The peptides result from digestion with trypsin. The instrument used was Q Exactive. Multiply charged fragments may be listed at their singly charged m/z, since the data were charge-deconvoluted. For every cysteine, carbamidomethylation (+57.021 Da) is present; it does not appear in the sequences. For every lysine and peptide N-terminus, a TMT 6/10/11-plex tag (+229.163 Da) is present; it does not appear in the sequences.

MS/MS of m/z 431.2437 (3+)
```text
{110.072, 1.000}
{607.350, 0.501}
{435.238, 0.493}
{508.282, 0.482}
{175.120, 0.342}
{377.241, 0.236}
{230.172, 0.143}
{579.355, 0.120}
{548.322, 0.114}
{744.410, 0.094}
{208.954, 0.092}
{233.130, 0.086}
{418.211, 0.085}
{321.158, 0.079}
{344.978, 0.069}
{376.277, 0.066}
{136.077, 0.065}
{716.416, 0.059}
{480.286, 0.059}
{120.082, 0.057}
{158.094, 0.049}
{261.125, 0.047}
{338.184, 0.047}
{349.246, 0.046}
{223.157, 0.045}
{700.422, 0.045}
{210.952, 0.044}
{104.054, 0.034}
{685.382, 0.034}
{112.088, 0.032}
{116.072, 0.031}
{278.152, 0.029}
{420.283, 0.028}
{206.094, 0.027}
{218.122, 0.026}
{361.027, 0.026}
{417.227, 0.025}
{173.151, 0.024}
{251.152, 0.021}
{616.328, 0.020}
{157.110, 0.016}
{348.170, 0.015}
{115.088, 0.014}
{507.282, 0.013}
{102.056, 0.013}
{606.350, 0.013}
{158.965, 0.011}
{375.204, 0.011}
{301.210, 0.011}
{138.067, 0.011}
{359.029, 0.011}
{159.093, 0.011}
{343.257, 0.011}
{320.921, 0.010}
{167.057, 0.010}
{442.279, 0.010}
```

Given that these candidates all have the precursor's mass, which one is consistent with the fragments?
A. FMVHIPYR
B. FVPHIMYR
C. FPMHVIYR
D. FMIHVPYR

A fits best. b and y ions that find a matching peak: 10 for A, 3 for B, 3 for C and 6 for D.

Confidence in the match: very high, 99%
Peak annotations: 104.054 (immonium M) | 110.072 (immonium H) | 112.088 (immonium R-NH3) | 120.082 (immonium F) | 136.077 (immonium Y) | 157.110 (y1-H2O) | 158.094 (y1-NH3) | 175.120 (y1) | 218.122 (y3 2+) | 223.157 (int. HI-CO) | 230.172 (tag ion) | 233.130 (int. PY-CO) | 251.152 (int. HI) | 261.125 (int. PY) | 321.158 (y2-NH3) | 338.184 (y2) | 349.246 (a1) | 377.241 (b1) | 417.227 (y3-H2O) | 418.211 (y3-NH3) | 435.238 (y3) | 480.286 (a2) | 508.282 (b2) | 548.322 (y4) | 579.355 (a3) | 607.350 (b3) | 685.382 (y5) | 716.416 (a4) | 744.410 (b4)